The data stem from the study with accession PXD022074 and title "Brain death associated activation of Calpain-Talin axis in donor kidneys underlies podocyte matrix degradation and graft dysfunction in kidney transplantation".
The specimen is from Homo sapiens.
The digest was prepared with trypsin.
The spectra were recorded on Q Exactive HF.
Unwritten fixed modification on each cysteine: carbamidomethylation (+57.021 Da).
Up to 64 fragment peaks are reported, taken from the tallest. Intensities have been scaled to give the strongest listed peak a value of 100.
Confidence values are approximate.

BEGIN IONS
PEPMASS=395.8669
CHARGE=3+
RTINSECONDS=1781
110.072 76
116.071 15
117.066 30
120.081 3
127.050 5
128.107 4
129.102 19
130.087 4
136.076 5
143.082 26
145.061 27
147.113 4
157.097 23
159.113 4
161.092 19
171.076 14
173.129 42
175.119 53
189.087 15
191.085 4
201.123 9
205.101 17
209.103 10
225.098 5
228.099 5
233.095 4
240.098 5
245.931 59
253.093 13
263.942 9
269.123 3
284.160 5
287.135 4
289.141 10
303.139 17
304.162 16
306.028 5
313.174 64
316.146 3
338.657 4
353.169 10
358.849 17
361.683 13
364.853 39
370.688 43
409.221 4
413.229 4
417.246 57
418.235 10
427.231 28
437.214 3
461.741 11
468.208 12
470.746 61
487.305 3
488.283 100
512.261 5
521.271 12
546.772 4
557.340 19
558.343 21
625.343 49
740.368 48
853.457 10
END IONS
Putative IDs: {"GSTSLDHALER": 0.99}
Modifications: none; Formula: C48H80N16O19; Theoretical neutral mass: 1184.5786 Da; Bond coverage: 9 of 10; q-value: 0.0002
Matched peaks:
  110.072 imm H
  117.066 a2
  127.050 b2-H2O
  145.061 b2
  161.092 ST-CO internal
  171.076 ST-H2O internal
  173.129 SL-CO internal
  175.119 y1
  189.087 ST internal
  201.123 SL internal
  209.103 HA internal
  225.098 DH-CO internal
  228.099 b3-H2O
  253.093 DH internal
  287.135 y2-NH3
  304.162 y2
  313.174 y5(2+)
  361.683 y6-H2O(2+)
  370.688 y6(2+)
  417.246 y3
  427.231 y7(2+)
  437.214 LDHA internal
  461.741 y8-H2O(2+)
  470.746 y8(2+)
  488.283 y4
  512.261 y9-H2O(2+)
  521.271 y9(2+)
  625.343 y5
  740.368 y6
  853.457 y7